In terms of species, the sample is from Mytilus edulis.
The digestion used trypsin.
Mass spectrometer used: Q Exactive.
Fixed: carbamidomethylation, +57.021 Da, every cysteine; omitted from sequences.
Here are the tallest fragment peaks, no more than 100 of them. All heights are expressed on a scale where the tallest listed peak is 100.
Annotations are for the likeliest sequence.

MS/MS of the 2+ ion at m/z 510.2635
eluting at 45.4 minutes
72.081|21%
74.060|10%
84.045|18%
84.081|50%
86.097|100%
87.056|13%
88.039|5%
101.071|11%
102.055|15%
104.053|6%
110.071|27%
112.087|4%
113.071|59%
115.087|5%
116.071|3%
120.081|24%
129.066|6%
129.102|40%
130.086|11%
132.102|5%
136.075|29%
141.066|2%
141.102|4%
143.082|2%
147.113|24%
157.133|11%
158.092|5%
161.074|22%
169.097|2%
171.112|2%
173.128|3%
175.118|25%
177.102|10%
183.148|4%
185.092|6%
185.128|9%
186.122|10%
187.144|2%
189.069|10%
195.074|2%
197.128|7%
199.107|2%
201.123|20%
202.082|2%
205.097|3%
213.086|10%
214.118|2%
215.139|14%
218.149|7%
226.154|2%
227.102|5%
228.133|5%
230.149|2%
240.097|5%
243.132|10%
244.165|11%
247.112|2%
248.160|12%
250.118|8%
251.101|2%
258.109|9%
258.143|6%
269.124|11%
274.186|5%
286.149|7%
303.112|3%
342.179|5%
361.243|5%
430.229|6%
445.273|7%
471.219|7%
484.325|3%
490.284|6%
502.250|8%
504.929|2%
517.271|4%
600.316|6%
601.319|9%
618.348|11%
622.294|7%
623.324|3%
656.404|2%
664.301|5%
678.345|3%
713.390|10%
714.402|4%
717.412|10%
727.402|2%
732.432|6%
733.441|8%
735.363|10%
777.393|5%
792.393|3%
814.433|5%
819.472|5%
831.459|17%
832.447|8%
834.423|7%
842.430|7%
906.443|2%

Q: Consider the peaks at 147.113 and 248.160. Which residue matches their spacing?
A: The step is 101.047; threonine (T) has residue mass 101.048 and matches it.

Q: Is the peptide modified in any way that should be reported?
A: No, nothing to report.

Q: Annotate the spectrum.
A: 147.113 = y1 +K, 248.160 = y2 +T, 361.243 = y3 +I, 490.284 = y4 +E, 618.348 = y5 +Q, 717.412 = y6 +V, 831.459 = y7 +N, 189.069 = b2 +GM, 303.112 = b3 +N, 129.102 = y1-H2O, 130.086 = y1-NH3, 230.149 = y2-H2O, 601.319 = y5-NH3, 814.433 = y7-NH3, 161.074 = a2, 342.179 = internal-NVQ, 471.219 = internal-NVQE, 72.081 = Imm-V, 74.060 = Imm-T, 84.045 = Imm-E-H2O, 84.081 = Imm-K-NH3, 86.097 = Imm-L/I, 87.056 = Imm-N, 101.071 = Imm-Q, 102.055 = Imm-E, 104.053 = Imm-M

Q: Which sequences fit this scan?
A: {"GMNVQEITK": "confident"}